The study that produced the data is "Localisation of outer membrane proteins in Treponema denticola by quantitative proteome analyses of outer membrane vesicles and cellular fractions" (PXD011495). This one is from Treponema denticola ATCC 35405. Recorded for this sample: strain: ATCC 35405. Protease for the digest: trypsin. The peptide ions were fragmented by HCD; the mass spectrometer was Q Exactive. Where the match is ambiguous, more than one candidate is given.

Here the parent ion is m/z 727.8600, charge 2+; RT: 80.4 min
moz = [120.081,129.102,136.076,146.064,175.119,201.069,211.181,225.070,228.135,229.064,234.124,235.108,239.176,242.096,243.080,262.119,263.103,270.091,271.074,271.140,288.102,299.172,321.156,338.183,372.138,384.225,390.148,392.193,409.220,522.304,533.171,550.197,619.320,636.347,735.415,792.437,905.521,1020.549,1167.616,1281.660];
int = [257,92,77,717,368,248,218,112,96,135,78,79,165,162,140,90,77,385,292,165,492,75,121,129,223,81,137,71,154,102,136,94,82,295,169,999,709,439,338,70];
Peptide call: [+26.0157]-M[+15.9949]NFDLGVNLAYR (fairly confident, 90%)
Mods: an acetaldehyde adduct on the N-terminus and oxidation on M1
Monoisotopic mass: 1453.7024 Da
Intensity explained: 82%
Bonds covered: 11 of 11
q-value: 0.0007
Protein: Major outer sheath protein (TDE_0405, F7IWF6)
Organism: Treponema denticola
Explained peaks: 792.437 y7; 146.064 a1; 905.521 y8; 288.102 b2; 1020.549 y9; 270.091 b2-H2O; 175.119 y1; 1167.616 y10; 636.347 y5; 271.074 b2-NH3; 120.081 imm. F; 735.415 y6; 271.140 int. GVN; 409.220 y3; 533.171 b4-NH3; 338.183 y2; 321.156 y2-NH3; 522.304 y4; 228.135 int. NL; 550.197 b4; 262.119 int. NF; 619.320 y5-NH3; 384.225 int. LGVN; 235.108 int. AY; 234.124 int. NF-CO; 136.076 imm. Y; 263.103 int. FD; 299.172 int. NLA; 392.193 y3-NH3; 1281.660 y11